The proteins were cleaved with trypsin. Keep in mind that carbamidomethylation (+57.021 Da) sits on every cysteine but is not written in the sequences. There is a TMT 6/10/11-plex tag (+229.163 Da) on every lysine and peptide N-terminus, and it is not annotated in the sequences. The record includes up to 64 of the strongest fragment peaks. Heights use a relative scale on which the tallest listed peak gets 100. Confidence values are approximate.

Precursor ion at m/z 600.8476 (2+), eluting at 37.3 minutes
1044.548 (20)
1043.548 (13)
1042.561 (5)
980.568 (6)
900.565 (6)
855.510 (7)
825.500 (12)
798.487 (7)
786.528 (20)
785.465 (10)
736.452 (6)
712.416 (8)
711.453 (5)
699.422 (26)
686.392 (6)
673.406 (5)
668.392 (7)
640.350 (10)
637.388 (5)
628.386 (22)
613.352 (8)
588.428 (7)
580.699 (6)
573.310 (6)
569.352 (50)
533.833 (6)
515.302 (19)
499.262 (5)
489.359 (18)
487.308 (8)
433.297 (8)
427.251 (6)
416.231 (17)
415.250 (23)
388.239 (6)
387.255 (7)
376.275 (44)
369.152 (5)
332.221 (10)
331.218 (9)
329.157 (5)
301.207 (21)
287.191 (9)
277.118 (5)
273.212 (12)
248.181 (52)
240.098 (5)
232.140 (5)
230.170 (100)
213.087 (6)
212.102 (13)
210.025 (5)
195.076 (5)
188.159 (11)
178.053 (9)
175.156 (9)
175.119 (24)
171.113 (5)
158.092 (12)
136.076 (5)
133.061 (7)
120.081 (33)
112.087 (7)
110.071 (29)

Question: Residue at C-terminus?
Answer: It is arginine (R).

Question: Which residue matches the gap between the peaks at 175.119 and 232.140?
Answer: The match is glycine (G): gap 57.021, residue mass 57.021.

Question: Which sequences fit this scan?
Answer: GEVLAVGNGR
Assignment confidence: high

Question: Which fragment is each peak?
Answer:
- 175.12: y1 +R
- 232.14: y2 +G
- 573.31: y6
- 686.39: y7 +L
- 785.47: y8 +V
- 287.19: b1 +G
- 416.23: b2 +E
- 515.30: b3 +V
- 628.39: b4 +L
- 699.42: b5 +A
- 798.49: b6 +V
- 855.51: b7 +G
- 158.09: y1-NH3
- 329.16: y3-NH3
- 388.24: a2
- 487.31: a3
- 112.09: imm(R-NH3)
- 230.17: cleaved tag
Another precursor seems to contribute: ANPTVIK, 2+, precursor 600.89. Ions: y1 376.28, b2 415.25, y2 489.36, y3 588.43, b4 613.35, b5 712.42, y5 786.53, b6 825.50, y6 900.57